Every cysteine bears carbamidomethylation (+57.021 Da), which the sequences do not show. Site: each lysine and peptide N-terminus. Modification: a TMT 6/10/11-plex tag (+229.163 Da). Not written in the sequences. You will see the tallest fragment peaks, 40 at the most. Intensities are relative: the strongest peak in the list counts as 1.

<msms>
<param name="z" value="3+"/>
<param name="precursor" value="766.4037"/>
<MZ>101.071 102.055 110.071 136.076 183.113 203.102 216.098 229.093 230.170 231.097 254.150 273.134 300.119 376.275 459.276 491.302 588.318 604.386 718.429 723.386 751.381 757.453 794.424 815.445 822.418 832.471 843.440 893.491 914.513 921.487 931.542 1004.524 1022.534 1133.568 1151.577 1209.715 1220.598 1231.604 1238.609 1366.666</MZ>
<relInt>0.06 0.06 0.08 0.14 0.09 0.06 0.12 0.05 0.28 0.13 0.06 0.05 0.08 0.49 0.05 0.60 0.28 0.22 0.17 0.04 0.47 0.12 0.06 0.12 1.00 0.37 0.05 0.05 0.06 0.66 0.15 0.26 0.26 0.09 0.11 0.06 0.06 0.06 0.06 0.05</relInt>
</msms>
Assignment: TQEYAVTESQVNNIDK 99%
Modifications: only the fixed ones | Theoretical neutral mass: 2296.1953 Da | Observed mass: 2296.189 Da | Order taken from the database: T1-Q2
Ions assigned: 376.275: y1; 491.302: y2; 604.386: y3; 718.429: y4; 832.471: y5; 931.542: y6; 459.276: b2; 588.318: b3; 751.381: b4; 822.418: b5; 921.487: b6; 1022.534: b7; 1151.577: b8; 1238.609: b9; 1366.666: b10; 815.445: y5-NH3; 914.513: y6-NH3; 1004.524: b7-H2O; 1133.568: b8-H2O; 1220.598: b9-H2O; 723.386: a4; 794.424: a5; 893.491: a6; 203.102: int TE-CO; 216.098: int SQ; 229.093: int NN; 231.097: int TE; 101.071: Imm-Q; 102.055: Imm-E; 136.076: Imm-Y; 230.170: tag ion

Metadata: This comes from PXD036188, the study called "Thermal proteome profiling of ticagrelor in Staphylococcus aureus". The analysed material came from Staphylococcus aureus. Experimental condition: tmt mix: ticagrelor doses and temperatures (2D thermal proteome profiling). For digestion, trypsin was used. The instrument was Q Exactive.